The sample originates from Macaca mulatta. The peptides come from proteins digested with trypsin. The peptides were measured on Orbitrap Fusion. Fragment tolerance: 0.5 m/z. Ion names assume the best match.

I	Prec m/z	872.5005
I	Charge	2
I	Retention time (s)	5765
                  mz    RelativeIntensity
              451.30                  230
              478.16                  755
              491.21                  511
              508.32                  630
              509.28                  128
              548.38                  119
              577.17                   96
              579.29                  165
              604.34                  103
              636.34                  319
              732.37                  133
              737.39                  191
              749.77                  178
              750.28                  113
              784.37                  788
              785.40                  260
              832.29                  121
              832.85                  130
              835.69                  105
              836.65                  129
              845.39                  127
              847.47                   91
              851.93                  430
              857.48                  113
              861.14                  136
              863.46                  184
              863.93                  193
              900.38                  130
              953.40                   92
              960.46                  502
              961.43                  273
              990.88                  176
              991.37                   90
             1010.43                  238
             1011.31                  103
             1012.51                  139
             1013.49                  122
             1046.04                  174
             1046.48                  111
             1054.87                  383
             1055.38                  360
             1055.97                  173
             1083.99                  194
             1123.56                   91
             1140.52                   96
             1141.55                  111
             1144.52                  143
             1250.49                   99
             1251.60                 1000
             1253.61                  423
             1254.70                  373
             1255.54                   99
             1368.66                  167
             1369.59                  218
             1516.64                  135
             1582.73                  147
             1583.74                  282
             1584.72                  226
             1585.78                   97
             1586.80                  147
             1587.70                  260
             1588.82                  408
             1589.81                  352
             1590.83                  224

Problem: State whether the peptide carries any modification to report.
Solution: Yes. On the peptide: a TMTpro tag on the N-terminus.

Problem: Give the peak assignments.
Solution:
ion	m/z
b2	491.21
b3	604.34
b4	732.37
y8	784.37
y8+i	785.40
b5	845.39
precursor-H2O^2	863.46
b6	960.46
b6+i	961.43
y10	1012.51
y11-NH3	1123.56
y11	1140.52
b8	1144.52
y12	1253.61
y12+i	1254.70
y13	1368.66

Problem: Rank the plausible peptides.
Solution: [TMTpro]-ADIQLDALLSGAPR
Confidence in the match: secure, 99%

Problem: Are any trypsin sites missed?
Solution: None.